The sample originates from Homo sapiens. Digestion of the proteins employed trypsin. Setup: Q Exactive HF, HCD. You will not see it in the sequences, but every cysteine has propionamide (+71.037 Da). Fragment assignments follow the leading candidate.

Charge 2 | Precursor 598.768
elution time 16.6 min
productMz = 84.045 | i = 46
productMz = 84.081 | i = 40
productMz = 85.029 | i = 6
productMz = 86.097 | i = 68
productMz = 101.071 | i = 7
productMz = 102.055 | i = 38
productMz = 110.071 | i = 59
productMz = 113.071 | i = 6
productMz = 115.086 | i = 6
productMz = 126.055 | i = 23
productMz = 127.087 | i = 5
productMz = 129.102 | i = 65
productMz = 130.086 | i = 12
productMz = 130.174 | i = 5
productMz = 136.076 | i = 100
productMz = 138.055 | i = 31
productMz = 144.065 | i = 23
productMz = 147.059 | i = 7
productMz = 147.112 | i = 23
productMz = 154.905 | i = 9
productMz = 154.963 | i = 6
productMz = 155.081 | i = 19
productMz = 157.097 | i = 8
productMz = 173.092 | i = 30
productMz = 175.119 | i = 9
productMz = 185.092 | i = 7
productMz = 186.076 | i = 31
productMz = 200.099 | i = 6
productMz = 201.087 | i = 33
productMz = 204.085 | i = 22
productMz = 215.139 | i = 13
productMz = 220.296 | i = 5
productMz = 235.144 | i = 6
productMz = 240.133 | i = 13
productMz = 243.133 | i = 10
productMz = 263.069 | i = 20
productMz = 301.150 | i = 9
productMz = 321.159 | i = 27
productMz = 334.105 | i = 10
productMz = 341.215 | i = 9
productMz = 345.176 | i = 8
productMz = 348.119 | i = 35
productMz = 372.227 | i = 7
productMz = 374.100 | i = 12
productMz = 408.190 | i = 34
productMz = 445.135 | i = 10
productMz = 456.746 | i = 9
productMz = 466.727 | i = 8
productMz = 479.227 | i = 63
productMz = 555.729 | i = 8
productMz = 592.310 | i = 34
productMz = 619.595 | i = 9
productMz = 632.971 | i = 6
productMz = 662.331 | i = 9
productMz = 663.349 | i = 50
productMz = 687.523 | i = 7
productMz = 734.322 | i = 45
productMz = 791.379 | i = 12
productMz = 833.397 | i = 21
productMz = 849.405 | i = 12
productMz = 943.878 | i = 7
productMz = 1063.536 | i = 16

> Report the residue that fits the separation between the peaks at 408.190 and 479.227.
A residue mass of 71.037, that of alanine (A), matches the observed gap of 71.037.

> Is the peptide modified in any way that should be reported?
Yes. To report: oxidation on M3.

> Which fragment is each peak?
y1 at 147.112, y2 at 321.159, y3 at 408.190, y4 at 479.227, y5 at 592.310, y6 at 663.349, y8 at 849.405, b2 at 201.087, b3 at 348.119, y1-H2O at 129.102, y1-NH3 at 130.086, b4-H2O at 445.135, a2 at 173.092, int M(ox)DA at 334.105, Imm-E-H2O at 84.045, Imm-K-NH3 at 84.081, Imm-L/I at 86.097, Imm-E at 102.055

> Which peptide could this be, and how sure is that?
AEM(ox)DAAIASCK (prob. 0.99)

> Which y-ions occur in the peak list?
y1, y2, y3, y4, y5, y6 and y8.

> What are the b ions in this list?
b2 and b3.

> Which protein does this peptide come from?
Methylmalonate-semialdehyde/malonate-semialdehyde dehydrogenase [acylating], mitochondrial (ALDH6A1, Q02252), residues 77 to 87.

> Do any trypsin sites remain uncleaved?
None were missed.